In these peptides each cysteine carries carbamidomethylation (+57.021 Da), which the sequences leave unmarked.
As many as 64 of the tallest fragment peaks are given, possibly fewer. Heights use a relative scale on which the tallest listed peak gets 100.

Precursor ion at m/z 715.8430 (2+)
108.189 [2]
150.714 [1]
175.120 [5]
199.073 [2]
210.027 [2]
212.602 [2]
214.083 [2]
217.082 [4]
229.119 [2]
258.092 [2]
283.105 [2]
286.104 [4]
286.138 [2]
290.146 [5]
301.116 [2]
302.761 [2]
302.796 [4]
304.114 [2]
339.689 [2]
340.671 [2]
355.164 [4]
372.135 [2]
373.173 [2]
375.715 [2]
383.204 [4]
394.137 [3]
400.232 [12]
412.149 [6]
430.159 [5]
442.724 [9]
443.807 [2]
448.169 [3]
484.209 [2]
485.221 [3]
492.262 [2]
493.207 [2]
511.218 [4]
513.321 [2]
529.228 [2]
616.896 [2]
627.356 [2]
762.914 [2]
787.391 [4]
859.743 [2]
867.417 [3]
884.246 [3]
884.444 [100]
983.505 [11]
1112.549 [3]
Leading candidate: GSSSEVPCNLPQR (confidence 99%)
Chemical formula: C57H95N19O22S
Calculated monoisotopic mass: 1429.6620 Da
Error: +6.6 ppm
Explained intensity: 76%
Order taken from the database: G1-S4, P11-Q12
Peak assignments:
884.444 y7
400.232 y3
983.505 y8
442.724 y7^2+
430.159 b5-H2O
175.120 y1
286.104 internal SSE-H2O
383.204 y3-NH3
217.082 internal SE
787.391 y6
485.221 internal PCNL
1112.549 y9
448.169 b5
867.417 y7-NH3
214.083 b3-H2O
513.321 y4
304.114 internal SSE
258.092 internal PC
199.073 internal SE-H2O
301.116 b4-H2O
627.356 y5
372.135 internal PCN
492.262 y8^2+
529.228 b6-H2O
229.119 internal EV

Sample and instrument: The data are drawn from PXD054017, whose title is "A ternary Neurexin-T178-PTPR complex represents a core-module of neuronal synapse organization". Organisms in this study: Mus musculus and Rattus norvegicus. Peptides were generated by digestion with trypsin. For these spectra the fragmentation method was HCD.